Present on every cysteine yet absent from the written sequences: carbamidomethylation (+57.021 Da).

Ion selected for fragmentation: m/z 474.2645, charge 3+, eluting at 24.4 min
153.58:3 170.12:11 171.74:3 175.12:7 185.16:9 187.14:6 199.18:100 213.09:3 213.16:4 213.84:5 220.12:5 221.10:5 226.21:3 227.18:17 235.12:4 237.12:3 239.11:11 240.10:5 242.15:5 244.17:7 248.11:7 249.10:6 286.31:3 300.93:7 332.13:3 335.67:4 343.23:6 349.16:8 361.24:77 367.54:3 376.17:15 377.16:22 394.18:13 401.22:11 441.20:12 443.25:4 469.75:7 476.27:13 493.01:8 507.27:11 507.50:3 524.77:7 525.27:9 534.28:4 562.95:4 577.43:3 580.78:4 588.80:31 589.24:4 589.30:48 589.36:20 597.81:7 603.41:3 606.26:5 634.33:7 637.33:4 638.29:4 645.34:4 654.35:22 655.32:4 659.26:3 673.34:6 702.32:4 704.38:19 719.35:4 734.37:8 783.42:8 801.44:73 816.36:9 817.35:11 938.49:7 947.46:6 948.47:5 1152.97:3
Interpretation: LLQQHPDIDK[+86.0368]K (90%)
Formula: C63H105N17O20
Calculated monoisotopic mass: 1419.7722 Da
Share of listed intensity explained: 65%
Bonds covered: 8 of 10
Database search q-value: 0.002
Observed mass: 1419.772 Da
Stretches of unproven order: K10-K11
Labelled peaks: y2 (361.24) | y3 (476.27) | y4 (589.36) | y5 (704.38) | y6 (801.44) | y6²⁺ (401.22) | y7 (938.49) | y7²⁺ (469.75) | y9²⁺ (597.81) | y10²⁺ (654.35) | b2 (227.18) | y2-H2O (343.23) | y6-H2O (783.42) | y8-H2O²⁺ (524.77) | y8-NH3²⁺ (525.27) | y9-H2O²⁺ (588.80) | y9-NH3²⁺ (589.30) | y10-H2O²⁺ (645.34) | a2 (199.18) | PD internal (213.09) | HP internal (235.12) | LQ internal (242.15) | QQH internal (394.18) | PDID internal (441.20) | IDK[+86.0368] internal (443.25) | LQQH internal (507.27)

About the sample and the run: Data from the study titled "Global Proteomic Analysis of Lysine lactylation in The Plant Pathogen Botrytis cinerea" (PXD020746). Conditions of this sample: organism: Botrytis cinerea; strain: B05.10; material: mycelium; genotype: wild type; medium: YEPD; extract: anti-lactyllysine enriched tryptic peptides. Proteins were proteolysed with trypsin. The measurements used Q Exactive HF as the mass spectrometer and HCD for fragmentation.